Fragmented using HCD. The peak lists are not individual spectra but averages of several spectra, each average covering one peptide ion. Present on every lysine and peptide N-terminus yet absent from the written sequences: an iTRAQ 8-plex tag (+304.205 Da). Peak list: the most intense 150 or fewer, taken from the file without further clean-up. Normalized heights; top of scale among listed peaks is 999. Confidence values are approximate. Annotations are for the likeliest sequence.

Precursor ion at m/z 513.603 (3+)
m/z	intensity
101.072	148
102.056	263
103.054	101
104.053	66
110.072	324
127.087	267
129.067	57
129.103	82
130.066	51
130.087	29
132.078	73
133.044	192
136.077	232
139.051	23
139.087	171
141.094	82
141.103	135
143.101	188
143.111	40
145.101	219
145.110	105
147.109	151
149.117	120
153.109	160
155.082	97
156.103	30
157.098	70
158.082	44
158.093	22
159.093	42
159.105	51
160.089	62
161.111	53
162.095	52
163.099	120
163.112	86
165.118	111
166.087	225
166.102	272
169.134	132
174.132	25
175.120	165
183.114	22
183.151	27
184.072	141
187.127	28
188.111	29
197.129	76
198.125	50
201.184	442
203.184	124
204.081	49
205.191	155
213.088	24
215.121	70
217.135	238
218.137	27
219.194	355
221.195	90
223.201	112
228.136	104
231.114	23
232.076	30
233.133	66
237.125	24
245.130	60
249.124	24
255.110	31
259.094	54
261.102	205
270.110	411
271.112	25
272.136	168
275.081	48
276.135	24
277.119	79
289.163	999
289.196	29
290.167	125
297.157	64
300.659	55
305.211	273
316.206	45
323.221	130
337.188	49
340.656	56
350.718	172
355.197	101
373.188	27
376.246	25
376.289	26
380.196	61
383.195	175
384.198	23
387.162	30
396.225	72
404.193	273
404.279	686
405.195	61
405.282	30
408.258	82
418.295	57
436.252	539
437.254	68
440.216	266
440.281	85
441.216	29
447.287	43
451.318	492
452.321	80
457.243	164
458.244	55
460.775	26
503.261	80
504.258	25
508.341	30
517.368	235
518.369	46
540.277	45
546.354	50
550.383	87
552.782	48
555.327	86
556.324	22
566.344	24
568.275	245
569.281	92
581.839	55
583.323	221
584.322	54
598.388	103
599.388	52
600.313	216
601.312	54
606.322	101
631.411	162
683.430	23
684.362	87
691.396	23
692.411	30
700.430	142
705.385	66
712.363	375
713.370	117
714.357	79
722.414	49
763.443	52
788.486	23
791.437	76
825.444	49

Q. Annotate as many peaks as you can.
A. 175.120 y1, 289.163 y2, 404.193 y3, 503.261 y4, 600.313 y5, 300.659 y5²⁺, 714.357 y6, 436.252 b1, 583.323 b2, 712.363 b3, 825.444 b4, 158.093 y1-NH3, 272.136 y2-NH3, 387.162 y3-NH3, 408.258 a1, 555.327 a2, 684.362 a3, 102.056 imm. E, 104.053 imm. M, 305.211 intact tag, 290.167 y2 iso1, 405.195 y3 iso1, 437.254 b1 iso1, 504.258 y4 iso1, 556.324 a2 iso1, 584.322 b2 iso1, 601.312 y5 iso1, 713.370 b3 iso1

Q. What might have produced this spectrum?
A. MFEINPVN[Deamidated]NR
Conf.: 0.99
Also possible: none

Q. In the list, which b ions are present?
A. b1, b2, b3 and b4.